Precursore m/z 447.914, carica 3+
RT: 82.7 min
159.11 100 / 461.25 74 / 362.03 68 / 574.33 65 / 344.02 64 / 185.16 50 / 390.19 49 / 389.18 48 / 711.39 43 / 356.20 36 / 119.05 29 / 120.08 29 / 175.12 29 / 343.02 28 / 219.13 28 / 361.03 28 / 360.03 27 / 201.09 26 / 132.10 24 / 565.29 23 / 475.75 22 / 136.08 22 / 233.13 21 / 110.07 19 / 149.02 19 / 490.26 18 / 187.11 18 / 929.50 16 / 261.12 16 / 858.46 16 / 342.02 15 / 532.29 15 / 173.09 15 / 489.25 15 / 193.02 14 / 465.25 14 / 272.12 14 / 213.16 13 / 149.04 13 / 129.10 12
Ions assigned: y(1) +R 175.12, y(5) 461.25, y(6) +I 574.33, y(7) +H 711.39, y(7)^2 356.20, y(8) +F 858.46, y(9) +A 929.50, y(9)^2 465.25, y(11)^2 +AE 565.29, b(2) +VL 213.16, a(2) 185.16, AEA internal 272.12, immonium H 110.07, immonium F 120.08
Proposed sequence: VLAEAFHIAASGR
Assignment confidence: near certain, 99%
Runners-up: n/a
Modified residues: none | Calculated monoisotopic mass: 1340.7201 Da | Cleavages seen: 7 of 12 | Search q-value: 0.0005 | Protein match: Acetolactate synthase large subunit IlvB1 (ilvB1, P9WG41) | Residues: 175-187 | Organism: Mycobacterium tuberculosis | Neutral mass: 1340.720 Da

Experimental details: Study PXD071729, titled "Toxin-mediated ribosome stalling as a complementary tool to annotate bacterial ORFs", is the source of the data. Species of origin: Mycobacterium tuberculosis H37Rv. Protease used: trypsin. Tandem mass spectra were obtained on Orbitrap Eclipse.